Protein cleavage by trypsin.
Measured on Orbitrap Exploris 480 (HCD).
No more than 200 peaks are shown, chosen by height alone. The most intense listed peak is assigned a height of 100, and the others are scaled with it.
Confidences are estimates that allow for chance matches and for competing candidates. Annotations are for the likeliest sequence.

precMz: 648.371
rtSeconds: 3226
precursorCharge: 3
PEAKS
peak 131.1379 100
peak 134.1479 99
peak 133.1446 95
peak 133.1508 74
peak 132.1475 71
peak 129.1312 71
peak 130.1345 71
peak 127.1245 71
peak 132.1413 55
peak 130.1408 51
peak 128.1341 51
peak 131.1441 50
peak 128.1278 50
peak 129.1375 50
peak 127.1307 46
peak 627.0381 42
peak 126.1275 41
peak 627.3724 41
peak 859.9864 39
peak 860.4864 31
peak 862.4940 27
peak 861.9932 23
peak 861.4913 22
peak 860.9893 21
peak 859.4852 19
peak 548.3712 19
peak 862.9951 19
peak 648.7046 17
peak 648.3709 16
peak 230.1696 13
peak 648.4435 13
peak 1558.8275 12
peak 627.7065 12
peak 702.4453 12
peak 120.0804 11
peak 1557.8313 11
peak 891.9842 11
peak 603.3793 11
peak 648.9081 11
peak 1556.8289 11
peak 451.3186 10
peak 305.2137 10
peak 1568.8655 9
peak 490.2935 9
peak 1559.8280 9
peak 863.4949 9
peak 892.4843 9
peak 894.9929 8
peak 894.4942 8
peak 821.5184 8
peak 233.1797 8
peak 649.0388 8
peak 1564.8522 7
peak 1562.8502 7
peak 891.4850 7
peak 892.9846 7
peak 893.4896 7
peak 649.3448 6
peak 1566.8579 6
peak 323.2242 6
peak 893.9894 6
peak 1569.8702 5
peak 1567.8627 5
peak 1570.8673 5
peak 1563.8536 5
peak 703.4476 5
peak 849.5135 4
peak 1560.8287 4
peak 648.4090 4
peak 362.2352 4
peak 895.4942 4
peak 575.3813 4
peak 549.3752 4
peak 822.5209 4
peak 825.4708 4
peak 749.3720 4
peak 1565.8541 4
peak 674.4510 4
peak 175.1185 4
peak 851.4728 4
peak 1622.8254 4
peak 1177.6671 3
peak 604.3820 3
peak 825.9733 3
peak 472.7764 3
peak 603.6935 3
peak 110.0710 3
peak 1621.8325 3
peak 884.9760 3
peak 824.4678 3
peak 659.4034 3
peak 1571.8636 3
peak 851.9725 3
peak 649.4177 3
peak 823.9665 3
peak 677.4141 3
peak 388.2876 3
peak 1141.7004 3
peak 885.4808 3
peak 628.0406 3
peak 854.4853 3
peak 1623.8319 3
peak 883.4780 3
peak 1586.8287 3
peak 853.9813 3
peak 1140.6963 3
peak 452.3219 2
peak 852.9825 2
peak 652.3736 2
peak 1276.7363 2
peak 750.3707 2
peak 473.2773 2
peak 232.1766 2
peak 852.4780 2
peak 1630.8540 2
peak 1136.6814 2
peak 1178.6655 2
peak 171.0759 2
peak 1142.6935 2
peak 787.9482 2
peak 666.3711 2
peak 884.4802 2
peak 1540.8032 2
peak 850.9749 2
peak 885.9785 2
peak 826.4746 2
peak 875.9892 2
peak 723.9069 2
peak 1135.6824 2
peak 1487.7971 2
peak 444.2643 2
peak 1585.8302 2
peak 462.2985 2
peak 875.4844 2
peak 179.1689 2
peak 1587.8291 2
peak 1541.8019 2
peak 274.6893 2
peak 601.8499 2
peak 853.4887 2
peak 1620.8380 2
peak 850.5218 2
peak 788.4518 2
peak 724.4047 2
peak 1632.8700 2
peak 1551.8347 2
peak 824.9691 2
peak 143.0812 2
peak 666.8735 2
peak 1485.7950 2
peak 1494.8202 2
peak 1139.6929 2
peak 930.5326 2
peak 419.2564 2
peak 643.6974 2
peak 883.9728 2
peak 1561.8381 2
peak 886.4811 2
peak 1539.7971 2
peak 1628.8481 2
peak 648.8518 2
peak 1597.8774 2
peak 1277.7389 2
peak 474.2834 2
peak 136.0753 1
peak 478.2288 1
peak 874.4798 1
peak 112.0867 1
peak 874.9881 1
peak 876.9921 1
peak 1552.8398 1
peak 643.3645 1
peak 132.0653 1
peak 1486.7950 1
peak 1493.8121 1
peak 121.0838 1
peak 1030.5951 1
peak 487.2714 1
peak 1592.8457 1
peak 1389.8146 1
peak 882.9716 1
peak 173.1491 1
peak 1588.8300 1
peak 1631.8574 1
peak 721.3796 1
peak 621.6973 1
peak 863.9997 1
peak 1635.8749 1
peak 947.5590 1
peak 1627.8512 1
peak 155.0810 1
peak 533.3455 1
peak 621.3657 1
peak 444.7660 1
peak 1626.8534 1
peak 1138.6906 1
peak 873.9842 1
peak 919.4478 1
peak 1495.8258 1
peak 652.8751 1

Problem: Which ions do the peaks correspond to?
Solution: 451.3186 y1; 548.3712 y2; 274.6893 y2++; 677.4141 y3; 947.5590 y5; 362.2352 b1; 490.2935 b2; 603.3793 b3; 702.4453 b4; 849.5135 b5; 659.4034 y3-H2O; 930.5326 y5-NH3; 1030.5951 y6-CH4SO; 1177.6671 y7-CH4SO; 1276.7363 y8-CH4SO; 1389.8146 y9-CH4SO; 1564.8522 y10-NH3; 462.2985 a2; 575.3813 a3; 674.4510 a4; 821.5184 a5; 627.0381 parent-CH4SO+++; 648.3709 parent+++; 112.0867 R-NH3 immonium; 120.0804 F immonium; 305.2137 intact tag; 126.1275 reporter ion; 127.1245 reporter ion; 127.1307 reporter ion; 128.1278 reporter ion; 128.1341 reporter ion; 129.1312 reporter ion; 129.1375 reporter ion; 130.1345 reporter ion; 130.1408 reporter ion; 131.1379 reporter ion; 131.1441 reporter ion; 132.1413 reporter ion; 132.1475 reporter ion; 133.1446 reporter ion; 133.1508 reporter ion; 134.1479 reporter ion; 121.0838 F immonium iso1; 452.3219 y1 iso1; 549.3752 y2 iso1; 604.3820 b3 iso1; 627.3724 parent-CH4SO+++ iso1; 627.7065 parent-CH4SO+++ iso2; 628.0406 parent-CH4SO+++ iso3; 648.7046 parent+++ iso1; 649.0388 parent+++ iso2; 703.4476 b4 iso1; 822.5209 a5 iso1; 850.5218 b5 iso1; 1178.6655 y7-CH4SO iso1; 1277.7389 y8-CH4SO iso1; 1565.8541 y10-NH3 iso1; 1566.8579 y10-NH3 iso2; 1567.8627 y10-NH3 iso3

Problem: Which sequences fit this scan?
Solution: {"[+304.2071]-GQIVFM[+15.9949]NREPK[+304.2071]": 0.99}